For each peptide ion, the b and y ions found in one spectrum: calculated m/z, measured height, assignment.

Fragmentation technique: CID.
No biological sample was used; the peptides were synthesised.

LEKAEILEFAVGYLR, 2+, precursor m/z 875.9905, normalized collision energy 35
288.203 41 y2+
371.229 39 b3+
399.242 13 b7++
413.235 3 y7++
442.266 196 b4+
451.266 132 y3+
508.288 533 y4+
534.298 8 y9++
537.297 27 b9++
571.309 190 b5+
607.356 343 y5+
622.350 12 b11++
655.361 15 y11++
678.393 394 y6+
684.393 481 b6+
732.393 37 b13++
754.927 988 y13++
797.477 411 b7+
825.462 625 y7+
926.519 256 b8+
954.504 799 y8+
1067.588 999 y9+
1073.588 250 b9+
1144.625 226 b10+
1180.672 488 y10+
1243.693 365 b11+
1300.715 142 b12+
1309.715 385 y11+
1380.752 421 y12+
1463.778 72 b13+
1508.847 38 y13+
1576.862 76 b14+
1637.890 1 y14+

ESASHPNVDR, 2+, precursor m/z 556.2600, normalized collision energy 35
175.119 85 y1+
217.082 5 b2+
288.119 6 b3+
300.659 8 y5++
369.188 52 y6++
375.151 20 b4+
389.214 15 y3+
412.704 82 y7++
448.223 108 y8++
469.204 35 b9++
491.739 147 y9++
503.257 15 y4+
512.210 238 b5+
600.310 999 y5+
723.306 14 b7+
737.369 138 y6+
822.374 7 b8+
824.401 54 y7+
895.438 10 y8+
937.401 74 b9+

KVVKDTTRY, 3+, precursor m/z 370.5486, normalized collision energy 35
164.123 3 b3++
182.081 89 y1+
220.119 15 y3++
228.171 26 b2+
285.684 121 b5++
327.239 102 b3+
328.156 140 y5++
336.208 42 b6++
338.182 38 y2+
392.203 167 y6++
439.230 186 y3+
441.738 307 y7++
455.334 81 b4+
464.782 77 b8++
491.272 999 y8++
540.278 122 y4+
570.361 23 b5+
655.305 76 y5+
783.400 21 y6+

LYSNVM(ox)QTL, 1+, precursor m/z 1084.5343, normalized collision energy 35
361.208 32 y3+
364.187 4 b3+
478.230 23 b4+
508.244 396 y4+
577.298 177 b5+
607.312 100 y5+
721.355 97 y6+
724.333 333 b6+
808.387 407 y7+
852.392 630 b7+
953.440 999 b8+
971.450 110 y8+

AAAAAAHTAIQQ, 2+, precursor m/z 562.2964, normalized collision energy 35
214.119 11 b3+
275.135 246 y2+
285.156 24 b4+
349.185 1 y6++
356.193 34 b5+
368.690 9 b9++
388.219 125 y3+
420.222 1 y8++
425.233 62 b10++
427.230 19 b6+
455.741 12 y9++
459.256 15 y4+
489.262 199 b11++
491.259 48 y10++
526.778 3 y11++
665.337 22 b8+
697.363 21 y6+
736.374 230 b9+
768.400 64 y7+
839.437 43 y8+
849.458 999 b10+
910.474 18 y9+
977.516 675 b11+
981.511 4 y10+
1052.548 1 y11+

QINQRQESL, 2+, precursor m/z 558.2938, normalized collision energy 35
219.134 435 y2+
242.150 149 b2+
320.680 39 b5++
348.177 67 y3+
356.193 94 b3+
380.701 10 y6++
437.723 376 y7++
449.230 410 b7++
476.235 132 y4+
484.251 999 b4+
492.746 809 b8++
494.265 89 y8++
632.336 296 y5+
640.353 28 b5+
760.395 130 y6+
768.411 118 b6+
874.438 655 y7+
897.454 193 b7+
984.486 15 b8+
987.522 10 y8+